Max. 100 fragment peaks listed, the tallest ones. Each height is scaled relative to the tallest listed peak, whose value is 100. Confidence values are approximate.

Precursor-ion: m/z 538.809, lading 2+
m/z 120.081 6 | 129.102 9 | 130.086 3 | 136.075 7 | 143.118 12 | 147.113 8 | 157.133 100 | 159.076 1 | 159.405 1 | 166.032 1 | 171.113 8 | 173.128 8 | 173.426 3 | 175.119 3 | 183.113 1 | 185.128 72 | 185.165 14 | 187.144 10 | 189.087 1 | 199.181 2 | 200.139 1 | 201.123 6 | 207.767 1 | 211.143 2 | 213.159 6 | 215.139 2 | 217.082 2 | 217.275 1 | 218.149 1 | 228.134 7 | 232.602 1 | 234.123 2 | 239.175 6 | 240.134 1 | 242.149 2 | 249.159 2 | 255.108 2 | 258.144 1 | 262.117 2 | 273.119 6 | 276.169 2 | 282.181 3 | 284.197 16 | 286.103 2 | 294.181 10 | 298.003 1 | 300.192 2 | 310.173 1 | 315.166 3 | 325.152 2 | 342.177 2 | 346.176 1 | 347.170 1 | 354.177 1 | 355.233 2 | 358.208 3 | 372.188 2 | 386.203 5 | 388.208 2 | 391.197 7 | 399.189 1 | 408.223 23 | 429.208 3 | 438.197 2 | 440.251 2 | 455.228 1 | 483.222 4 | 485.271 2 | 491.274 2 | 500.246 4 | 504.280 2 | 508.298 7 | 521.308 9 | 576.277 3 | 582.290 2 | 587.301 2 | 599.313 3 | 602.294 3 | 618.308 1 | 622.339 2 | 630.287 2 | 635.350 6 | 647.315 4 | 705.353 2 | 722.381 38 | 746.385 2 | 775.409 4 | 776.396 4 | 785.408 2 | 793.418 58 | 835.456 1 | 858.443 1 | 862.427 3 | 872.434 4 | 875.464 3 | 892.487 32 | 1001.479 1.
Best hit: ALVASNLNFK (prob. 0.50); alternatively AIVASNLNFK (prob. 0.50)
The I/L forms fit the peaks equally well.
Assignments under the best match: immonium F at 120.081; y1-H2O at 129.102; y1-NH3 at 130.086; internal VA-CO at 143.118; y1 at 147.113; a2 at 157.133; internal AS at 159.076; internal VA at 171.113; b2 at 185.128; internal NL-CO at 200.139; internal NL at 228.134; internal NF-CO at 234.123; internal VAS-H2O at 240.134; internal ASN-H2O at 255.108; internal VAS at 258.144; internal NF at 262.117; internal ASN at 273.119; y2-H2O at 276.169; b3 at 284.197; y2 at 294.181; internal SNL at 315.166; internal NLN at 342.177; b4 at 355.233; internal VASN at 372.188; internal ASNL at 386.203; y7-H2O++ at 388.208; y3-NH3 at 391.197; y3 at 408.223; internal SNLN at 429.208; y4-NH3 at 504.280; y4 at 521.308; y5 at 635.350; y6-NH3 at 705.353; y6 at 722.381; y7-H2O at 775.409; y7-NH3 at 776.396; y7 at 793.418; y8-NH3 at 875.464; y8 at 892.487
Likely co-fragmented peptide: IVSLLSESYNPHVR (3+), giving y1 at 175.119; b2 at 213.159; b3 at 300.192; y4 at 508.298; y5 at 622.339; y6 at 785.408; y7 at 872.434; y8 at 1001.479

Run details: Proteolysis was carried out with trypsin. Instrument used: Orbitrap Fusion. Fragmentation used: HCD.